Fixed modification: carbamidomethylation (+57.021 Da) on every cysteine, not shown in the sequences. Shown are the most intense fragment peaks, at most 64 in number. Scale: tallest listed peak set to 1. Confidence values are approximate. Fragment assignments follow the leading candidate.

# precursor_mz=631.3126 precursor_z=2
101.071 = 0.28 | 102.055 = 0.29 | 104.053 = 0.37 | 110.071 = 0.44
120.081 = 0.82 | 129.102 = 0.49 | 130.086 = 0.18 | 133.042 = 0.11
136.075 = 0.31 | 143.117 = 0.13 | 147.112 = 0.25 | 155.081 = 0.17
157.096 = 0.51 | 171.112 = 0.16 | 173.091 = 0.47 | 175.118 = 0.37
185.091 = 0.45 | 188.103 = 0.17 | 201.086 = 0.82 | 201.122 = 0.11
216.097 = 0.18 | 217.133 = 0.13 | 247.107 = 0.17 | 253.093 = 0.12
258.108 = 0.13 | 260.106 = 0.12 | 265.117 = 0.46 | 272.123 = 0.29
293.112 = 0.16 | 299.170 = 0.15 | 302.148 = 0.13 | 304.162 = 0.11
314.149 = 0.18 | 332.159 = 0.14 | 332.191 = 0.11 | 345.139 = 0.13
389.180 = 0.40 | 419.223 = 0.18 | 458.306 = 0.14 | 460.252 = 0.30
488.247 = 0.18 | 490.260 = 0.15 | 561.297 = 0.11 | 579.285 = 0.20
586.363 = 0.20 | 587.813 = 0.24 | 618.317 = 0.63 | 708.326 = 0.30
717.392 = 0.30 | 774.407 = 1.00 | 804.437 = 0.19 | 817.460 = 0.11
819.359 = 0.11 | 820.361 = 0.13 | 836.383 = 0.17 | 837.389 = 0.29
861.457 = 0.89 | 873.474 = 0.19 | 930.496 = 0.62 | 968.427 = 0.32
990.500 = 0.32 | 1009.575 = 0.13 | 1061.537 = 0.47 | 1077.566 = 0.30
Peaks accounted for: 101.071: immonium Q | 102.055: immonium E | 104.053: immonium M | 173.091: a2 | 175.118: y1 | 201.086: b2 | 258.108: int. AEG | 272.123: b3 | 345.139: int. AEGS | 458.306: y4 | 586.363: y5 | 804.437: y7 | 861.457: y8 | 990.500: y9 | 1061.537: y10
Best match: AEAEGSMQALVR
Confidence: firm
PTMs: none
Elemental formula: C51H88N16O19S
Error: -2.1 ppm
Backbone bonds with an ion: 7 of 11
Source protein: Tektin (LOC116301753, A0A6P8IIY5)
Protein positions: 435-446
Cleavage: one end was not made by the enzyme

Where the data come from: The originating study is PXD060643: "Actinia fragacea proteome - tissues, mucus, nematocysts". The origin of the sample is Actinia fragacea. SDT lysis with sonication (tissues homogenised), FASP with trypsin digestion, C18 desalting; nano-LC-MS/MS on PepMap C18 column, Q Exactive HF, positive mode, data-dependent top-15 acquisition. Experimental condition: extract: SDT buffer protein extract, trypsin digest. The protein sample was treated with trypsin for digestion. Fragment spectra were generated by HCD and measured on Q Exactive HF.